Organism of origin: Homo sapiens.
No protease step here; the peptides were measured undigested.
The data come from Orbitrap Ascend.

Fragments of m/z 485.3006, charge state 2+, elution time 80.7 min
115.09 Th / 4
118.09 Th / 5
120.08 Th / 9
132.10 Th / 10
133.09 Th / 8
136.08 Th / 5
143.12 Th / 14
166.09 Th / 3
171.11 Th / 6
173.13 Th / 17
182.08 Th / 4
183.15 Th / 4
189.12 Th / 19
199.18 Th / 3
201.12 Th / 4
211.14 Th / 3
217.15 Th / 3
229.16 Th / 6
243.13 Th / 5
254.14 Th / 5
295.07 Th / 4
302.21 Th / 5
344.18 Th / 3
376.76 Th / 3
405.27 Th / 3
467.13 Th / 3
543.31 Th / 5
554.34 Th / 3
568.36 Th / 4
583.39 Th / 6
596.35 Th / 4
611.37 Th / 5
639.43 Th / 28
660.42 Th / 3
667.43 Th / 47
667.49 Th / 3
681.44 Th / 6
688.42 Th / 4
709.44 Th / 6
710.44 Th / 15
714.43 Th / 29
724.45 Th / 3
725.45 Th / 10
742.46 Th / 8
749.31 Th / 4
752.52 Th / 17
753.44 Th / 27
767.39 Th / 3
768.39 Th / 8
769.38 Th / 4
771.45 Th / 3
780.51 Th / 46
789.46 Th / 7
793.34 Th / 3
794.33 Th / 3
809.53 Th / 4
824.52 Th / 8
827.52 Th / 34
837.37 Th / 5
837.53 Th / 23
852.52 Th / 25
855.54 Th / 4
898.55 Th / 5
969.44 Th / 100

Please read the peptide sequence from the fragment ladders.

Precursor at m/z 485.3006 and 2+, hence neutral mass 968.587 Da.

With water plus a proton (19.018) as the starting point, the y ladder from the C-terminus reads:
y1 118.09: +99.07 = V
y2 217.15: +99.06 = V
y? 583.39: +366.24 = an unread stretch
y? 714.43: +131.04 = M
y? 827.52: +113.09 = L/I
y? 898.55: +71.03 = A
From the last y ion to the whole peptide (MH+): 71.04 = A

b series, read from the N-terminus, beginning at a proton (1.007):
b? 543.31: +542.30 = an unread stretch
b? 753.44: +210.13 = a gap that could be L/I + P
b? 852.52: +99.08 = V
From the final b ion to the whole peptide (MH+ minus water): 99.06 = V

b 543.31 plus y 583.39 differs from the neutral mass plus two protons by 156.10 = R

So far the sequence reads AALMR[210.13 Da]VV, with masses in place of the unread parts. Leu and Ile weigh the same, so both are written L.

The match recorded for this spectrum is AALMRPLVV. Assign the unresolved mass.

Gap 210.13 -> PL (210.137)
The peptide's calculated mass is 968.584 Da.

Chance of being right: 0.99
Interpreted peaks: 115.09 (a2) | 118.09 (y1) | 217.15 (y2) | 543.31 (b5) | 583.39 (y5) | 714.43 (y6) | 725.45 (a7) | 753.44 (b7) | 824.52 (a8) | 827.52 (y7) | 852.52 (b8) | 898.55 (y8)
Apparently also in the isolation window: LLRQGVLGI, charge 2, m/z 484.82; its peaks: 132.10 (y1) | 189.12 (y2) | 302.21 (y3) | 568.36 (b5) | 667.43 (b6) | 742.46 (y7) | 780.51 (b7) | 837.53 (b8) | 855.54 (y8)